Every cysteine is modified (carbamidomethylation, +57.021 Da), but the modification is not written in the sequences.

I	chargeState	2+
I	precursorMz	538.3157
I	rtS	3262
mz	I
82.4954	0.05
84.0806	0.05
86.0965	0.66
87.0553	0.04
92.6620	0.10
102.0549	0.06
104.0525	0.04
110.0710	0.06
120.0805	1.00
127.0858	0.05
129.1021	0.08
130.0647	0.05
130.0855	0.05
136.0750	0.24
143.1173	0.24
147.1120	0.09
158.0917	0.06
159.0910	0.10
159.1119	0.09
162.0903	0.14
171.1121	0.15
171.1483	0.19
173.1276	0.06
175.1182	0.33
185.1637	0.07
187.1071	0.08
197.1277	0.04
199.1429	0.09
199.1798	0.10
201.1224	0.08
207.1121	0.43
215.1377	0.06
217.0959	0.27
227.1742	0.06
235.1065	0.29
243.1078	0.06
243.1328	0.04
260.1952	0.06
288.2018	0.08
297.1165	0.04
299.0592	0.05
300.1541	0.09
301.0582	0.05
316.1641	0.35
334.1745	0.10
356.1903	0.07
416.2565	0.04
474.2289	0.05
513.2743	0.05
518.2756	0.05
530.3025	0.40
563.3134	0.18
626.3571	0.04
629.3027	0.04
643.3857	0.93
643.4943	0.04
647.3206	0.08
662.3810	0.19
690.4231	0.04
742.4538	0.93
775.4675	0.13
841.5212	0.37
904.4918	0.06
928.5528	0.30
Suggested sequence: FSVVINQLR 0.99
Mods: none; Formula: C49H82N14O13; Error: -1.6 ppm; Explained intensity: 69%; Cleavages seen: 8 of 8; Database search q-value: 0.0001; Source protein: Polymeric immunoglobulin receptor (PIGR, P01833); Cleavage: one end was not made by the enzyme; Stretches of unproven order: none
Annotated peaks:
175.1182 y1 +R
288.2018 y2 +L
416.2565 y3 +Q
530.3025 y4 +N
643.3857 y5 +I
742.4538 y6 +V
841.5212 y7 +V
928.5528 y8 +S
235.1065 b2 +FS
334.1745 b3 +V
158.0917 y1-NH3
513.2743 y4-NH3
626.3571 y5-NH3
217.0959 b2-H2O
316.1641 b3-H2O
207.1121 a2
159.1119 internal-SV-CO
171.1483 internal-VV-CO
187.1071 internal-SV
199.1429 internal-VV
243.1078 internal-NQ
356.1903 internal-INQ
86.0965 imm. L/I
87.0553 imm. N
120.0805 imm. F

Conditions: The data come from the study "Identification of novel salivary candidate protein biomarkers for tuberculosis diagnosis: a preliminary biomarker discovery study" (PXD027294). Sample organism: Homo sapiens. The sample: material: saliva. Proteins were digested with trypsin. Fragmentation was carried out by HCD, with Q Exactive as the instrument.